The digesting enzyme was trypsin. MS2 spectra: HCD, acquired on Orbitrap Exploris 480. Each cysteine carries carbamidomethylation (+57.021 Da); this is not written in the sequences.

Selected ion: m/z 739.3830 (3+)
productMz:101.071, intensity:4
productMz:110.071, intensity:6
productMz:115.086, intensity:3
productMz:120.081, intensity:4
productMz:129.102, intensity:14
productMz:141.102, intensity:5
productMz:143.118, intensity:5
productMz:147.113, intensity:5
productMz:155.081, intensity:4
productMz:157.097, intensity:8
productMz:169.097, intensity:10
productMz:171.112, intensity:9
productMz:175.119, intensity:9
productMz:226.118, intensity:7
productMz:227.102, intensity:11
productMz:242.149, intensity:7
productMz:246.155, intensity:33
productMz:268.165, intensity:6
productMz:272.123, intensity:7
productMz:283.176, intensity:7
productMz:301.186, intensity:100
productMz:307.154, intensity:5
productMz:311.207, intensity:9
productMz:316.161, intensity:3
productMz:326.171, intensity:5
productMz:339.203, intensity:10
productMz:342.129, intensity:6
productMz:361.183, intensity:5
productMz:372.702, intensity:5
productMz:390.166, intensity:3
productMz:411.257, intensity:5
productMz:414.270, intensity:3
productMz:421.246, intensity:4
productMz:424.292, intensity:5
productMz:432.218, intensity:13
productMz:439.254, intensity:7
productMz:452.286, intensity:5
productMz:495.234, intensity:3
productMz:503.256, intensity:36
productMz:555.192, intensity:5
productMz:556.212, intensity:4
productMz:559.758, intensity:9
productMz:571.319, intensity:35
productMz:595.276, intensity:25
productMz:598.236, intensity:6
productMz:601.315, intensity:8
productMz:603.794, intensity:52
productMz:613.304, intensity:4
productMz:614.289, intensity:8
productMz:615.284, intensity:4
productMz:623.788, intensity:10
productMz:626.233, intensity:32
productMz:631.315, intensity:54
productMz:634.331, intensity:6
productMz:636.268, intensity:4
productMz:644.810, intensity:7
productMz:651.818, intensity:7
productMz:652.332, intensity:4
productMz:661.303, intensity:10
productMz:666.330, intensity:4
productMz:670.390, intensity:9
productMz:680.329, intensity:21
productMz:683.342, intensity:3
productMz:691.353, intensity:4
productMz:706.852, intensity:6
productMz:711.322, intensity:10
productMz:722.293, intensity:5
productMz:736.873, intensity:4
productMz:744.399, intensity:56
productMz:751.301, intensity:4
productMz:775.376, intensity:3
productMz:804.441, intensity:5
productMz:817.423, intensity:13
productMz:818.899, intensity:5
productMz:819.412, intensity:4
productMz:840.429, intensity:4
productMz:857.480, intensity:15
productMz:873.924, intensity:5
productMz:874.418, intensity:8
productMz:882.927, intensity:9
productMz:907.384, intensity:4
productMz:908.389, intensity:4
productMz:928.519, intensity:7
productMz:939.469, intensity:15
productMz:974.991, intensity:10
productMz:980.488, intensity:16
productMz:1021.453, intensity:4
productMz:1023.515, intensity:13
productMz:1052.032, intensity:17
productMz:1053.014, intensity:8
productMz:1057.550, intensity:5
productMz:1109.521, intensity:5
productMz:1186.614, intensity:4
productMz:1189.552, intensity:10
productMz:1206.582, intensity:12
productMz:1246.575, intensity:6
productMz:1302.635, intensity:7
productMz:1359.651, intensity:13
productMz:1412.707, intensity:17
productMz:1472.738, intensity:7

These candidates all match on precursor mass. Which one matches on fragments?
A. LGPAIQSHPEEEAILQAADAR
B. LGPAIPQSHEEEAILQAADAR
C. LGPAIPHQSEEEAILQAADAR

Answer A: LGPAIQSHPEEEAILQAADAR.

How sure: 0.99
Ions assigned: 744.399 is y7, 631.315 is y6, 503.256 is y5, 246.155 is y2, 680.329 is b13^2, 1412.707 is y13, 1052.032 is y20^2, 939.469 is y17^2, 857.480 is y8, 1023.515 is y19^2, 432.218 is y4, 1359.651 is b13, 227.102 is int PE, 974.991 is y18^2, 169.097 is int PA, 339.203 is b4, 171.112 is b2, 882.927 is y16^2, 311.207 is a4, 175.119 is y1, 614.289 is y6-NH3, 874.418 is y16-NH3^2, 242.149 is int IQ, 1472.738 is b14, 226.118 is int GPA, 928.519 is y9, 644.810 is b12^2, 110.071 is imm(H), 634.331 is int PAIQSH, 268.165 is b3, 706.852 is y13^2, 804.441 is b8, 372.702 is y7^2, 141.102 is int PA-CO, 424.292 is a5, 361.183 is y3, 143.118 is a2, 873.924 is y16-H2O^2, 452.286 is b5, 818.899 is y15^2, 307.154 is y6-H2O^2, 736.873 is b14^2, 155.081 is int GP, 101.071 is imm(Q), 613.304 is y6-H2O, 1186.614 is y11, 316.161 is y6^2, 775.376 is y14^2
Probably mixed in: GVDPEYM(+15.99)VPGLER/2 at m/z 739.35, with 157.097 is b2, 272.123 is b3, 571.319 is y5, 670.390 is y6, 817.423 is y7, 907.384 is b8, 980.488 is y8, 1109.521 is y9, 1206.582 is y10